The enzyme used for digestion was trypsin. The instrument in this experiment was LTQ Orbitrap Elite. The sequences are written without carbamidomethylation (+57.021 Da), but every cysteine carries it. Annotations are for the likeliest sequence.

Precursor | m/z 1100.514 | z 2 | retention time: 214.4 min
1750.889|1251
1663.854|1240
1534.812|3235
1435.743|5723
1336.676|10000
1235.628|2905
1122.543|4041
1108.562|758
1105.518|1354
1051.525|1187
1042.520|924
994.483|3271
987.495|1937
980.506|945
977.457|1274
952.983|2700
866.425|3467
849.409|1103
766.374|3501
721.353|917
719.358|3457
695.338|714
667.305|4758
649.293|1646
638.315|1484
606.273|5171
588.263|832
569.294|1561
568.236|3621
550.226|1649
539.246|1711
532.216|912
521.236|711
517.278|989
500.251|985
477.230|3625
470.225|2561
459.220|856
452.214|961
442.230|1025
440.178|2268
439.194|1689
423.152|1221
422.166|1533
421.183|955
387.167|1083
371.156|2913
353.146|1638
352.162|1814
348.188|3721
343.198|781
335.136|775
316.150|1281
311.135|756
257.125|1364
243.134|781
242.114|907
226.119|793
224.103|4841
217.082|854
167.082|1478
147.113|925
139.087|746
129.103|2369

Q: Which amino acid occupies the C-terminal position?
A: That is lysine (K).

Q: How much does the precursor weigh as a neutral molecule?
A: Take the m/z, subtract 1.00728, multiply what remains by 2, and you get 2199.013 Da.

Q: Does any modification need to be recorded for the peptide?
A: Yes, the peptide bears phosphorylation on S3.

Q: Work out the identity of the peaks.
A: 129.103 [y1-H2O] | 147.113 [y1] | 217.082 [int. SE] | 224.103 [int. PGS-H2O] | 242.114 [int. PGS] | 243.134 [int. LE] | 257.125 [int. QQ] | 316.150 [int. SEV] | 343.198 [int. TLQ] | 348.188 [y3] | 352.162 [b5-H3PO4] | 371.156 [int. PGSE] | 439.194 [b6-H3PO4] | 459.220 [y4-H2O] | 470.225 [int. PGSEV] | 477.230 [y4] | 517.278 [int. LQQF] | 568.236 [b7-H3PO4] | 569.294 [int. PGSEVV] | 588.263 [y5-H2O] | 606.273 [y5] | 667.305 [b8-H3PO4] | 719.358 [y6] | 766.374 [b9-H3PO4] | 866.425 [y7] | 952.983 [y17²⁺] | 977.457 [y8-NH3] | 980.506 [b11-H3PO4] | 987.495 [y18-H3PO4²⁺] | 994.483 [y8] | 1051.525 [parent-H3PO4²⁺] | 1105.518 [y9-NH3] | 1108.562 [b12-H3PO4] | 1122.543 [y9] | 1235.628 [y10] | 1336.676 [y11] | 1435.743 [y12] | 1534.812 [y13] | 1663.854 [y14] | 1750.889 [y15]

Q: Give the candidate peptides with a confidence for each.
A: AGS[Phospho]PGSEVVTLQQFLEESNK (high, 99%)

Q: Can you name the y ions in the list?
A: y1, y3, y4, y5, y6, y7, y8, y9, y10, y11, y12, y13, y14, y15 and y17.

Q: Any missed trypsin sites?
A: Zero missed sites.

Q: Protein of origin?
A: Girdin (Ccdc88a, Q5SNZ0), residues 1675 to 1694.